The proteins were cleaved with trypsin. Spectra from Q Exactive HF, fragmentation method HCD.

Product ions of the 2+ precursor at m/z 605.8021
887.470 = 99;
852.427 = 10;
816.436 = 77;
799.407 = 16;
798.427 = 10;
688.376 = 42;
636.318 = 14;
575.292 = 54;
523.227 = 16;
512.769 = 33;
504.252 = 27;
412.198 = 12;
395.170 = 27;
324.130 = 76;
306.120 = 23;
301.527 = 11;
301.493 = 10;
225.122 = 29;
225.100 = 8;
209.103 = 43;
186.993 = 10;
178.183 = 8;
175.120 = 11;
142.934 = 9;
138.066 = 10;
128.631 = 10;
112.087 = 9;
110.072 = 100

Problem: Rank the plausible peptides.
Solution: {"DAHAQIASGAGGR": "99%"}

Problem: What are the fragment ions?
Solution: imm. H 110.072; imm. R-NH3 112.087; y1 175.120; AH internal 209.103; b3-H2O 306.120; b3 324.130; b4 395.170; y6 504.252; y11(2+) 512.769; b5 523.227; y7 575.292; b6 636.318; y8 688.376; y9-H2O 798.427; y9-NH3 799.407; y9 816.436; y10 887.470

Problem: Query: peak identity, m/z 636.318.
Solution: The annotation at m/z 636.318 is b6, which stands for the first 6 residues (DAHAQI), charge 1+.

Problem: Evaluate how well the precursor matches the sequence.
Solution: Taking 605.7998 as the calculated m/z, the error equals +3.8 ppm.